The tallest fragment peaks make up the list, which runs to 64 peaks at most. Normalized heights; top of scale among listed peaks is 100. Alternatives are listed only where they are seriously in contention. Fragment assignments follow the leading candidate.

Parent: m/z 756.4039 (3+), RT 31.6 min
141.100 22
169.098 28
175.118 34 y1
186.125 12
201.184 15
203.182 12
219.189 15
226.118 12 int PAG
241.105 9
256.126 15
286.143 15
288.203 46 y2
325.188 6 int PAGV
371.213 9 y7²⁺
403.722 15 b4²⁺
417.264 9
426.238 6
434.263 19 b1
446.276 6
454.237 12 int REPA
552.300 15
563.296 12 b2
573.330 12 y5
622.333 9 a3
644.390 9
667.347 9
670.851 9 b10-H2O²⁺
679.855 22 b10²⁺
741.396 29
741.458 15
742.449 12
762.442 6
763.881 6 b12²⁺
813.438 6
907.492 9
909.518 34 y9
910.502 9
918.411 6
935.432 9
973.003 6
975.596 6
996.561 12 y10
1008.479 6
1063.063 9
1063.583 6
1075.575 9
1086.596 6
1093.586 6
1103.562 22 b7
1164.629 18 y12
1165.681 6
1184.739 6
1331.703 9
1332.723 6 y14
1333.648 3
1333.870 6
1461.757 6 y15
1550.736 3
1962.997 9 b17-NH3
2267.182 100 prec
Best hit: (+304.21)-EESREPAPASPAPAGVEIR
Reliability: near certain, 99%
Close rivals: none
Theoretical neutral mass: 2266.1860 Da; Precursor error: +1.7 ppm; Explained intensity: 53%; Bonds covered: 11 of 18; Protein match: Isoform LCRMP-4 of Dihydropyrimidinase-related protein 3 (DPYSL3, Q14195-2); Position in protein: 93-111; Protein's organism: Homo sapiens; Precursor neutral mass: 2266.190 Da; Residues whose order the peaks leave open: S3-R4, P6-A7, P8-A9, P11-A12, P13-A14, G15-E17

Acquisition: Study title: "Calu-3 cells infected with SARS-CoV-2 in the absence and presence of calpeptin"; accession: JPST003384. Species sampled: Homo sapiens. Conditions of this sample: strain: Calu-3; material: cells. Digested with trypsin. Instrument for these spectra: TripleTOF 5600.